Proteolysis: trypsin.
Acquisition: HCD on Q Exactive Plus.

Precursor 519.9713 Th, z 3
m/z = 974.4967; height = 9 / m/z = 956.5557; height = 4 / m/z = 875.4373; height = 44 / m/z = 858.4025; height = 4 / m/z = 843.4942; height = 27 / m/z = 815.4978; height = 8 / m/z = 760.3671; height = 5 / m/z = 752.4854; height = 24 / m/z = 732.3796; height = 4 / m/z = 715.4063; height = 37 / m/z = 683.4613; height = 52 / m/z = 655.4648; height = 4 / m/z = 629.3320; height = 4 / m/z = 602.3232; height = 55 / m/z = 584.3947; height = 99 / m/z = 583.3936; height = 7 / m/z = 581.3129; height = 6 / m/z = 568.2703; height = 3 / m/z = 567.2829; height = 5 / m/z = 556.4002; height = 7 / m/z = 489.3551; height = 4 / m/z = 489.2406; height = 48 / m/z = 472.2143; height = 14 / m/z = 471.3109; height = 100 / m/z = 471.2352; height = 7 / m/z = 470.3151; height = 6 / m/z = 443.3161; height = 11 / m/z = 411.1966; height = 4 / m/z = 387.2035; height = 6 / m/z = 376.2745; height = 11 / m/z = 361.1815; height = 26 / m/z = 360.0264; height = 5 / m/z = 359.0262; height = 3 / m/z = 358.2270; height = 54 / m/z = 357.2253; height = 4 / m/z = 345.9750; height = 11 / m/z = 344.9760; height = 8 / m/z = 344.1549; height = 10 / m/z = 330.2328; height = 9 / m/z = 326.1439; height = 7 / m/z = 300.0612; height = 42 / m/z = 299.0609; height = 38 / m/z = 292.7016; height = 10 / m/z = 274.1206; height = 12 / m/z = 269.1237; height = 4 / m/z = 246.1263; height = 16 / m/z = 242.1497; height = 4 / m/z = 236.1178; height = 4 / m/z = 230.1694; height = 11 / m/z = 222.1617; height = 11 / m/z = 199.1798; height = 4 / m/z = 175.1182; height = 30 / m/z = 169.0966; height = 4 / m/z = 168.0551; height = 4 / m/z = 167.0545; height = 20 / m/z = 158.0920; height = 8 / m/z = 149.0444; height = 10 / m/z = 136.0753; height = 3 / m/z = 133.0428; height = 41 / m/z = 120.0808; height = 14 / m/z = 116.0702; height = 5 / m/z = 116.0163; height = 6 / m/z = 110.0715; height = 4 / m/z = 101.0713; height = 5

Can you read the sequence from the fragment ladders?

The 3+ precursor at m/z 519.9713 corresponds to a neutral mass of 1556.892 Da.

The y ladder begins at 19.018 (water plus a proton) and is read from the C-terminus:
y1 175.1182: +156.1004 = R
y 361.1815: +186.0633 = a gap that fits W, or A + D, or E + G (order open)
y 489.2406: +128.0591 = Q
y 602.3232: +113.0826 = L/I
y 715.4063: +113.0831 = L/I
y 875.4373: +160.0310 = C(+57.02)
y 974.4967: +99.0594 = V
MH+ - last y ion: 583.40 = residues not identified by this step

Start at 1.007 (a proton) and follow the b series from the N-terminus:
b1 358.2270: +357.2197 = Q with the terminal +229.16
b2 471.3109: +113.0839 = L/I
b3 584.3947: +113.0838 = L/I
b4 683.4613: +99.0666 = V
b5 843.4942: +160.0329 = C(+57.02)

Reading, N- to C-terminus: [TMT6plex]-QLLVC[Carbamidomethyl]LLQ[186.0633]R (unresolved stretches are given as masses). I and L are not distinguished.

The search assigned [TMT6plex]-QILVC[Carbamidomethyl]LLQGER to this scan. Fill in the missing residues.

The gap of 186.0633 is GE, calculated 186.064.
The whole peptide comes to 1556.891 Da, against 1556.892 measured.

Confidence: very high
Annotated peaks: 175.1182 is y1, 361.1815 is y3, 489.2406 is y4, 602.3232 is y5, 715.4063 is y6, 875.4373 is y7, 974.4967 is y8, 358.2270 is b1, 471.3109 is b2, 584.3947 is b3, 683.4613 is b4, 843.4942 is b5, 158.0920 is y1-NH3, 344.1549 is y3-NH3, 472.2143 is y4-NH3, 236.1178 is y4-H2O^2+, 858.4025 is y7-NH3, 330.2328 is a1, 443.3161 is a2, 556.4002 is a3, 655.4648 is a4, 815.4978 is a5, 242.1497 is int(LQ), 246.1263 is int(C[Carbamidomethyl]L-CO), 274.1206 is int(C[Carbamidomethyl]L), 387.2035 is int(C[Carbamidomethyl]LL), 101.0713 is imm Q, 133.0428 is imm C(cam), 230.1694 is cleaved tag